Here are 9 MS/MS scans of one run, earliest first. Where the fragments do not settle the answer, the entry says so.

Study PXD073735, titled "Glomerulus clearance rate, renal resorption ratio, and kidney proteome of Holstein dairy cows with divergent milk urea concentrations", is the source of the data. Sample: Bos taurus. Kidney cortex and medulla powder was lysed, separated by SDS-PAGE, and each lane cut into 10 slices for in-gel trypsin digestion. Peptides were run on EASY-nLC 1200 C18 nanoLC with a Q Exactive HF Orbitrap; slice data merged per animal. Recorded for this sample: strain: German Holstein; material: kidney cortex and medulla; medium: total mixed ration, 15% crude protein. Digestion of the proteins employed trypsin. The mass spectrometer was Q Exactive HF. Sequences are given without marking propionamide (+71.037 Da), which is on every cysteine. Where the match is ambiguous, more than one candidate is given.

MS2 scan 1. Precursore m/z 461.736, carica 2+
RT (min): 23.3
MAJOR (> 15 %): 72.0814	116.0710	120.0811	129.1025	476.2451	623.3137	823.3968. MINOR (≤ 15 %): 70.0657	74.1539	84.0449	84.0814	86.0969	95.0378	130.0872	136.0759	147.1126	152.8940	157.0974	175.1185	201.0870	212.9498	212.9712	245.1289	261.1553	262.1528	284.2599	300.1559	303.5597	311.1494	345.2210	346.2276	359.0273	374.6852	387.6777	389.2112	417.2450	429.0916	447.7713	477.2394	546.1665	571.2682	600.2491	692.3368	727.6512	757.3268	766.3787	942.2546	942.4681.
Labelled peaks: 72.0814: imm. V | 84.0814: imm. K-NH3 | 120.0811: imm. F | 129.1025: a2 | 130.0872: y1-NH3 | 147.1126: y1 | 157.0974: b2 | 201.0870: internal GE[+14.0157] | 261.1553: y2 | 300.1559: b3 | 374.6852: y7-H2O++ | 389.2112: y4 | 476.2451: y5 | 623.3137: y6 | 766.3787: y7 | 823.3968: y8
Peptide candidates:
1. VGE[+14.0157]FSGANK (prob. 0.90)
PTMs: methylation on E3; Formula: C40H63N11O14; Monoisotopic mass: 921.4556 Da; Explained intensity: 58%; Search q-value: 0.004

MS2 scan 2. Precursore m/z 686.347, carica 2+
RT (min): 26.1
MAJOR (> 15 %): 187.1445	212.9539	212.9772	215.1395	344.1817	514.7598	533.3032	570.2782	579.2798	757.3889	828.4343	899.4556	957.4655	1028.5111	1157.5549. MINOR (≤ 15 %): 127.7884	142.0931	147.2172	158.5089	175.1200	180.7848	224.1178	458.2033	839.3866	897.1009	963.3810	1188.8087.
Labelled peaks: 175.1200: y1 | 187.1445: a2 | 215.1395: b2 | 344.1817: b3 | 514.7598: y10++ | 533.3032: y5 | 570.2782: y11-H2O++ | 579.2798: y11++ | 757.3889: y7 | 828.4343: y8 | 839.3866: b8 | 957.4655: y9 | 1028.5111: y10 | 1157.5549: y11
Peptide candidates:
1. TIEAEAAH[+15.9949]GTVTR (prob. 0.75)

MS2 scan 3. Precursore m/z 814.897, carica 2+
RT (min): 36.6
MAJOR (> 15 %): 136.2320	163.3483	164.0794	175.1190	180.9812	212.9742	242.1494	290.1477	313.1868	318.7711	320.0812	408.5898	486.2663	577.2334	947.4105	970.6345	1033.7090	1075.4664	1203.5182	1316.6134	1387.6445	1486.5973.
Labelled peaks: no assignments
Peptide candidates: unknown

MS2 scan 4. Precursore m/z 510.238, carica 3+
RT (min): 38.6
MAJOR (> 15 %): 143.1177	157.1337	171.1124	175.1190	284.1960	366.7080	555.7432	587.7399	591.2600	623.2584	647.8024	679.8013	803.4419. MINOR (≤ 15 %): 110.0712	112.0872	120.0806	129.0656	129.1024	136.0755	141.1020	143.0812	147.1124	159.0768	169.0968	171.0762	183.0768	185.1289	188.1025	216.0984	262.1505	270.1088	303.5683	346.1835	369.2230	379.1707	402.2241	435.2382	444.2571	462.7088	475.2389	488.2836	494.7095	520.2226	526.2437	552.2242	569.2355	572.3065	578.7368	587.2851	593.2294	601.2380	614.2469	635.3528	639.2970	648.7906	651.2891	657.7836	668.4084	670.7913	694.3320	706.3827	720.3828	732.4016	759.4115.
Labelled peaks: 112.0872: imm. R-NH3 | 143.0812: internal AA | 143.1177: a2 | 157.1337: internal LA-CO | 159.0768: internal GT | 171.1124: b2 | 175.1190: y1 | 185.1289: internal LA | 284.1960: b3 | 346.1835: y3 | 462.7088: y9-CH4SO++ | 494.7095: y9++ | 520.2226: y10-CH4SO++ | 552.2242: y10++ | 555.7432: y11-CH4SO++ | 578.7368: y11-H2O++ | 587.2851: y6-CH4SO | 587.7399: y11++ | 591.2600: y12-CH4SO++ | 614.2469: y12-H2O++ | 623.2584: y12++ | 647.8024: y13-CH4SO++ | 651.2891: y6 | 670.7913: y13-H2O++ | 679.8013: y13++
Peptide candidates:
1. GILAADESVGTM[+15.9949]GNR, carrying a sodium ion in place of a proton (+21.982 Da) at an undetermined site (prob. 0.90)

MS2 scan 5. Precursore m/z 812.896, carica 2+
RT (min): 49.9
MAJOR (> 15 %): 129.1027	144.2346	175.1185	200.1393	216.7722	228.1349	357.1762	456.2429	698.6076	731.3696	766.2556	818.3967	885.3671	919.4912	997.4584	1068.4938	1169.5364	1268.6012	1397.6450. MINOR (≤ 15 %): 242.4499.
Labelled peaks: no assignments
Peptide candidates: unassigned

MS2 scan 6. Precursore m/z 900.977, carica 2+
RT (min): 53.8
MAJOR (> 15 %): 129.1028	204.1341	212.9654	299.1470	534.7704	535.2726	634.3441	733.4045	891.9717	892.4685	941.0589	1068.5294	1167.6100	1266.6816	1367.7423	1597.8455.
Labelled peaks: 129.1028: y1-H2O | 204.1341: y2 | 299.1470: b2 | 534.7704: b10++ | 535.2726: y5 | 634.3441: y6 | 733.4045: y7 | 891.9717: parent-H2O++ | 892.4685: parent-NH3++ | 1068.5294: b10 | 1167.6100: b11 | 1266.6816: b12 | 1367.7423: b13 | 1597.8455: b15
Peptide candidates:
1. [+27.9949]-NRPSSGSLIQVVTTEGK (prob. 0.30)

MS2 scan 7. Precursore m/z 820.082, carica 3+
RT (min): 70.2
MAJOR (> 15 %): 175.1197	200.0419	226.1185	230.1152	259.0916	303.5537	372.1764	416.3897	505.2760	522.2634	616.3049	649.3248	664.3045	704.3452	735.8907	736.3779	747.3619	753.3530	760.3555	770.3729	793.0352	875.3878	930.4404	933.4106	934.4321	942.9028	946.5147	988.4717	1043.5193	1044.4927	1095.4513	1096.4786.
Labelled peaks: 175.1197: y1 | 372.1764: y7-NH3++ | 522.2634: b10++ | 616.3049: y5 | 704.3452: b7 | 735.8907: b14++ | 760.3555: y7 | 875.3878: y8 | 930.4404: b9 | 988.4717: y9 | 1043.5193: b10
Peptide candidates:
1. RAGASFNPELLTNVLDGSPENTR (prob. 0.90)
PTMs: none; Formula: C104H168N32O37; Monoisotopic mass: 2457.2248 Da; Explained intensity: 55%; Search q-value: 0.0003

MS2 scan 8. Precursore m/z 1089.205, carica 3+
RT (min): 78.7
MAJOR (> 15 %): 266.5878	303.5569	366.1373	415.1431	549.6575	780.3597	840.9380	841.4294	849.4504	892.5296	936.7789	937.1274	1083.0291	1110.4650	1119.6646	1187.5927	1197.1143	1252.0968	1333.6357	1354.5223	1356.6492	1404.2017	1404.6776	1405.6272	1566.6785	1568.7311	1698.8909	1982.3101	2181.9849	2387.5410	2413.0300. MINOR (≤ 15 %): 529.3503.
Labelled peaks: 529.3503: y4 | 840.9380: y14-NH3++ | 849.4504: y14++ | 892.5296: y7 | 1119.6646: y9 | 1197.1143: y20++ | 1404.2017: y24++ | 1566.6785: b14
Peptide candidates:
1. VLEDPSDDTKGFFDPNTHENLTYVQLLR at M+2 (prob. 0.60)

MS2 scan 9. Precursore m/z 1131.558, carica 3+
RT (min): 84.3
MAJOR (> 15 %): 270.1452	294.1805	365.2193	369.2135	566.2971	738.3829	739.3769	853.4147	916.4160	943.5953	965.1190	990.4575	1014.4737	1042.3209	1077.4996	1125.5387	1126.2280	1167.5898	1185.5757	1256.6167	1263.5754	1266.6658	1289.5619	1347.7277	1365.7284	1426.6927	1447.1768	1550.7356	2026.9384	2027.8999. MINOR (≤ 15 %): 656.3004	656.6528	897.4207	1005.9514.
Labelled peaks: 270.1452: b3-H2O | 294.1805: y2 | 365.2193: y3 | 369.2135: b4-H2O | 738.3829: y6 | 853.4147: y7 | 916.4160: y14++ | 990.4575: y8 | 1005.9514: y16-NH3++ | 1014.4737: y16++ | 1077.4996: y9 | 1125.5387: parent-H2O+++ | 1167.5898: b11 | 1263.5754: y10 | 1266.6658: b12 | 1347.7277: b13-H2O | 1365.7284: b13 | 1447.1768: y24++ | 2027.8999: y16
Peptide candidates:
1. LSSVLLNSHTDVVPVFQ[+0.9840]EYWSHDPFEAFK (prob. 0.70)
2. LSSVLLNSHTDVVPVFQEYWSHDPFEAFK at M+1 (prob. 0.15)